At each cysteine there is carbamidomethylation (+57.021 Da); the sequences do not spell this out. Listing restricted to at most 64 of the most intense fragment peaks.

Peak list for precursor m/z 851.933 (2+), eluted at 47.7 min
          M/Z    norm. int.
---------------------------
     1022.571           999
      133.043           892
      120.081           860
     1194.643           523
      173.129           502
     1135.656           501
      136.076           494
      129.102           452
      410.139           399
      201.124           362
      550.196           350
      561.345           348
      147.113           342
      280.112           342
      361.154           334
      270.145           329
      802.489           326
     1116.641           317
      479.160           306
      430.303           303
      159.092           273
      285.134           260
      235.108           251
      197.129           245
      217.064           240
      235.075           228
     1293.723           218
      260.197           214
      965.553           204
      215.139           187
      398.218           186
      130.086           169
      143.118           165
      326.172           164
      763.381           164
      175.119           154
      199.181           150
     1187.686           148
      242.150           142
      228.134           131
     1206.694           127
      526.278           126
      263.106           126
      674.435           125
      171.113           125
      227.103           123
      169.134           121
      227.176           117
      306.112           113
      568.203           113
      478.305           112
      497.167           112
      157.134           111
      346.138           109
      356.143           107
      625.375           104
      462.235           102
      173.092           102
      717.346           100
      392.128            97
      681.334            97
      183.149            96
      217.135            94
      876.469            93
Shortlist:
#1 DFM(+15.99)SAIGYGAIMGLLK (prob. 99%)
PTMs: oxidation on M3
Monoisotopic mass: 1701.8470 Da
Explained intensity: 56%
Backbone bonds with an ion: 12 of 15
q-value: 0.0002
Measured neutral mass: 1701.851 Da
Residues whose order the peaks leave open: D1-F2, G9-A10, G13-L14
Fragment ions: y1 (147.113); y2 (260.197); y4 (430.303); y5 (561.345); y6 (674.435); y8 (802.489); y9 (965.553); y10 (1022.571); y11 (1135.656); y12 (1206.694); y13 (1293.723); b2 (263.106); b3 (410.139); b4 (497.167); b5 (568.203); y1-H2O (129.102); y1-NH3 (130.086); b3-CH4SO (346.138); b3-H2O (392.128); b4-H2O (479.160); b5-H2O (550.196); a2 (235.108); internal IG-CO (143.118); internal IG (171.113); internal LL-CO (199.181); internal M(+15.99)S-H2O (217.064); internal LL (227.176); internal M(+15.99)S (235.075); internal AIG (242.150); internal M(+15.99)SA (306.112); imm(F) (120.081); imm(Y) (136.076)

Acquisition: Protease: trypsin. Instrument used: Q Exactive HF. Fragmentation used: HCD.